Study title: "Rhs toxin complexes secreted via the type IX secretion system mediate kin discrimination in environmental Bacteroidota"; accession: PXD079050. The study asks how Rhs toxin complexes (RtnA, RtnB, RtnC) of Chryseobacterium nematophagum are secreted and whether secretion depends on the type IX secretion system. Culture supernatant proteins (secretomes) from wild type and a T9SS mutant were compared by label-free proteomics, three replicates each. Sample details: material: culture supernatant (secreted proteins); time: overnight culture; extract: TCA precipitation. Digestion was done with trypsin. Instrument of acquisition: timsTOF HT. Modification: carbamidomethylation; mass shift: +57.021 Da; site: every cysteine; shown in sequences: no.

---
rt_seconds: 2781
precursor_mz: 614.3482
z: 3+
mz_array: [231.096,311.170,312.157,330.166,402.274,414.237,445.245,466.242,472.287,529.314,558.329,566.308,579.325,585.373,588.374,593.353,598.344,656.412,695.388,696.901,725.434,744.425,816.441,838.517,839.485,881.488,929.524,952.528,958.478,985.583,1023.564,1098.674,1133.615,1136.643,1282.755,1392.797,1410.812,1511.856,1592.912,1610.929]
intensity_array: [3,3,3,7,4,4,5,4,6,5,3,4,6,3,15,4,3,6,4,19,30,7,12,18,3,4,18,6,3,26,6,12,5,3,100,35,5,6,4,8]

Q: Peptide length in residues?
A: 17 residues in total.

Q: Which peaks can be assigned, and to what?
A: y4 402.274, y6 +SV 588.374, y7 +H 725.434, y8 +I 838.517, y9 +F 985.583, y10 +I 1098.674, y11++ +S 593.353, y12 +P 1282.755, y13 +Q 1410.812, y14 +T 1511.856, y15 +V 1610.929, b2 +TE 231.096, b3 +V 330.166, y13-H2O 1392.797, y13-H2O++ 696.901, y15-H2O 1592.912, b3-H2O 312.157, int. PSIF 445.245, int. PSIFI 558.329, int. PSIFIH 695.388

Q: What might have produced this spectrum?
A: TEVTQPSIFIHSVAALK 0.99

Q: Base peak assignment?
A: You are looking at y12 at m/z 1282.755, which corresponds to the last 12 residues (PSIFIHSVAALK), charge 1+.

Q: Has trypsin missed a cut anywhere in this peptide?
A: There are none.